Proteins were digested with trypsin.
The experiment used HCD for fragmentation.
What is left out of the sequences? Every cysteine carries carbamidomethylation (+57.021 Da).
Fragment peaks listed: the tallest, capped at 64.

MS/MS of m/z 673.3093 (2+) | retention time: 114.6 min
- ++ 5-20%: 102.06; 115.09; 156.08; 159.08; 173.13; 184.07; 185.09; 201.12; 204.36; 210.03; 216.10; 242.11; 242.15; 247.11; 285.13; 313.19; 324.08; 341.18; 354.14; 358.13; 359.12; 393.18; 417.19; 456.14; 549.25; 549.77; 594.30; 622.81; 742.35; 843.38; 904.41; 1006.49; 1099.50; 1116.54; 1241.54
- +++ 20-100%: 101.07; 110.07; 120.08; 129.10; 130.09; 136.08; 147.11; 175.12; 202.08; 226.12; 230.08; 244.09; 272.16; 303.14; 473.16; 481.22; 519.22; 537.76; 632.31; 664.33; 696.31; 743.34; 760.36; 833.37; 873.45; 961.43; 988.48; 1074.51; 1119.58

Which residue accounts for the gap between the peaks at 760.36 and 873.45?
The difference is 113.09, which corresponds to leucine or isoleucine (L/I), residue mass 113.08.

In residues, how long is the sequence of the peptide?
It has 11 residues.

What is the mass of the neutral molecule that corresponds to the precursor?
1344.604 Da, obtained as 2 × (m/z − 1.00728).

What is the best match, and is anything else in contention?
NDQDIQLSEHF
Assignment confidence: 99%
Other candidates: nothing close

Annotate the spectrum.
{"303.14": "y2", "632.31": "y5", "519.22": "y4", "110.07": "immonium H", "743.34": "y6-17", "101.07": "immonium Q", "988.48": "y8", "230.08": "b2", "473.16": "b4", "873.45": "y7", "760.36": "y6", "120.08": "immonium F", "202.08": "a2", "456.14": "b4-17", "285.13": "y2-18", "1099.50": "y9-17", "742.35": "y6-18", "102.06": "immonium E", "354.14": "internal SEH", "359.12": "internal DQD", "549.77": "y9-18^2", "1116.54": "y9", "358.13": "b3"}

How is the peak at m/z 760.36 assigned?
The annotation at m/z 760.36 is y6, which stands for the last 6 residues (QLSEHF), charge 1+.

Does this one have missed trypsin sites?
Missed cleavages: none.

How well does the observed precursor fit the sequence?
+7.0 ppm, based on a calculated m/z of 673.3046.